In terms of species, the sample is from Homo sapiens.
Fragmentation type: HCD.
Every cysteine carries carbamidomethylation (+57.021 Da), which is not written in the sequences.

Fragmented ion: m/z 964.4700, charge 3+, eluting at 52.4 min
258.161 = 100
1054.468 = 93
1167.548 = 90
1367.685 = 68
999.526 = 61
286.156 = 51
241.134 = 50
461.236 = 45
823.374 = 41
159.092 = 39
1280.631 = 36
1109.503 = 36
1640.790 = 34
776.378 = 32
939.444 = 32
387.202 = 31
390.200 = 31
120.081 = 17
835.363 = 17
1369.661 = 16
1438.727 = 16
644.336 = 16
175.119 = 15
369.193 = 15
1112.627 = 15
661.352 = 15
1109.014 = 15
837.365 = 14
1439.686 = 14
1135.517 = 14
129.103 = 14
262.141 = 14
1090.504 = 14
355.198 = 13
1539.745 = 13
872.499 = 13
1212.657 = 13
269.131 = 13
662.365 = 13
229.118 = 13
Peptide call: FADDTYPRWVTTASLLDYDTVAGADK
Match confidence: secure
Molecular formula: C130H191N31O44 | Error: +7.6 ppm | Explained intensity: 68% | Protein: Splicing factor 3B subunit 3 (SF3B3, Q15393) | Order taken from the database: F1-V10, T20-V21, G23-A24, D25-K26
Labelled peaks: 120.08 [Imm-F]; 129.10 [y1-H2O]; 159.09 [Imm-W]; 229.12 [int(LD)]; 258.16 [int(WV-CO)]; 262.14 [y2]; 286.16 [int(WV)]; 369.19 [int(WVT-H2O)]; 387.20 [int(WVT)]; 390.20 [y4]; 461.24 [y5]; 644.34 [y7-NH3]; 661.35 [y7]; 776.38 [y8]; 939.44 [y9]; 1054.47 [y10]; 1167.55 [y11]; 1280.63 [y12]; 1367.69 [y13]; 1438.73 [y14]; 1539.75 [y15]; 1640.79 [y16]